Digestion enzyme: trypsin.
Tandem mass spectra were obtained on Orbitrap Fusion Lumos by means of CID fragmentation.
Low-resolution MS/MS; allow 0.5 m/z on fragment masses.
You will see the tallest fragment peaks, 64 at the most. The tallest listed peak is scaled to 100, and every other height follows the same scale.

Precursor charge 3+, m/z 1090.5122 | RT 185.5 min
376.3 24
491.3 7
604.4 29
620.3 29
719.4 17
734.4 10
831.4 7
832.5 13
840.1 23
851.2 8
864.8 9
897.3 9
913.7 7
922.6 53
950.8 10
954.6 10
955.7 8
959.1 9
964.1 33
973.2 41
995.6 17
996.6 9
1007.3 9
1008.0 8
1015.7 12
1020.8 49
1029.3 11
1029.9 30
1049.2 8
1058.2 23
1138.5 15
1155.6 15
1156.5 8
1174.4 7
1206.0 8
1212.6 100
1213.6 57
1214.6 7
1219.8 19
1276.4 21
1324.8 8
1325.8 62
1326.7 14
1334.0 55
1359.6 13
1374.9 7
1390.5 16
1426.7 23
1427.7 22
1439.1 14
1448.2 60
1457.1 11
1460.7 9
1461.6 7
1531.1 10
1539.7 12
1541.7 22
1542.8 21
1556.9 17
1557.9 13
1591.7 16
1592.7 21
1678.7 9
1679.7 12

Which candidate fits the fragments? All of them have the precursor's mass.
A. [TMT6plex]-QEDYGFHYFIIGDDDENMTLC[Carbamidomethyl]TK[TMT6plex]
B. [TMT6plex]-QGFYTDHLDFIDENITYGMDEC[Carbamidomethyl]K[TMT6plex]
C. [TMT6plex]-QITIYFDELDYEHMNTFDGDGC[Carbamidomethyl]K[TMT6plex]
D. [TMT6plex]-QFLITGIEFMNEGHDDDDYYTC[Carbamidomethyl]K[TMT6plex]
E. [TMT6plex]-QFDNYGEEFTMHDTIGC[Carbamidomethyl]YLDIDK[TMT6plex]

(E)
Series b and y, matched ions: 4 for A, 3 for B, 5 for C, 6 for D and 31 for E.

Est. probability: 99%
Assignments:
1212.6 y8 or b8
1325.8 y20++ or y9
1334.0 b20++
922.6 b13++ or y21+++
1020.8 b15-H2O++ or y15-H2O++
973.2 b14++
964.1 b14-H2O++
1029.9 b15++ or y15++
604.4 y3
620.3 b3
376.3 y1
1058.2 b16++
1426.7 y10
840.1 y12++
1427.7 y10 isotope
1541.7 y11
1542.8 y11 isotope
1276.4 b19++
1219.8 b18++
995.6 y6
719.4 y4
1390.5 b21++
1591.7 b11
1138.5 b17++
1155.6 y7
1439.1 b22-NH3++ or b22-H2O++
1359.6 b9
832.5 y5
1457.1 y22++
734.4 b4
1460.7 b10
1678.7 y12
996.6 y6 isotope
864.8 b12++
1324.8 b20-H2O++
1156.5 y7 isotope
1461.6 b10 isotope
491.3 y2